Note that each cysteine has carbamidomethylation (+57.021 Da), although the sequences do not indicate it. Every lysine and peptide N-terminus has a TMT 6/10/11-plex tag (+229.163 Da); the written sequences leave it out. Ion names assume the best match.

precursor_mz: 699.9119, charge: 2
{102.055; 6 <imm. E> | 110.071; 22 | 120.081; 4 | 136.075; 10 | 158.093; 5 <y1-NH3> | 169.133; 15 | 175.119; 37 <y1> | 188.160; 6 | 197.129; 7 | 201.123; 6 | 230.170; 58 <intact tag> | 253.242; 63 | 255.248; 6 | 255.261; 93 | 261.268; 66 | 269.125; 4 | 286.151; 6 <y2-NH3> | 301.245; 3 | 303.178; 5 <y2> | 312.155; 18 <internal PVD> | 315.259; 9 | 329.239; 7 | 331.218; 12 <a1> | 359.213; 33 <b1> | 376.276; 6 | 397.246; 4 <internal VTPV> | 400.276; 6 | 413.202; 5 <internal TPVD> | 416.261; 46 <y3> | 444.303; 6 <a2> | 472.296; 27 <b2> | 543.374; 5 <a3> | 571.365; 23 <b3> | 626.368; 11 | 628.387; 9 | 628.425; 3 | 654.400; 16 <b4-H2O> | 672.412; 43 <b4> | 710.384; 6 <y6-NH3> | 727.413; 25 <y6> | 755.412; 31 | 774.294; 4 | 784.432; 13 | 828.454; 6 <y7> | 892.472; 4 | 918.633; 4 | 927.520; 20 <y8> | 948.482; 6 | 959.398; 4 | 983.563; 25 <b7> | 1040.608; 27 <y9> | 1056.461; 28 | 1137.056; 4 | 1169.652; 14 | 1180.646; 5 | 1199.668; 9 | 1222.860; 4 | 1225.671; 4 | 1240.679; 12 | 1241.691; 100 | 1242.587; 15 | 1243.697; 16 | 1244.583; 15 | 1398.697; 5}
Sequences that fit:
  ELVTPVDLQR (confidence 0.99)
Mods: only the fixed ones
Precursor error: +0.8 ppm
Explained intensity: 41%
Bond coverage: 7 of 9
Stretches of unproven order: P5-D7

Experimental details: The analysed material came from Mytilus galloprovincialis. Experimental condition: run type: fraction series; material: gills; mixed conditions: control, solvent control (acetone) and TDCPP 10 µg/L at 7 and 28 days; extract: high pH reversed-phase peptide fraction; fraction: fraction 3. The proteins were cleaved with trypsin. The spectra were recorded on LTQ Orbitrap Elite.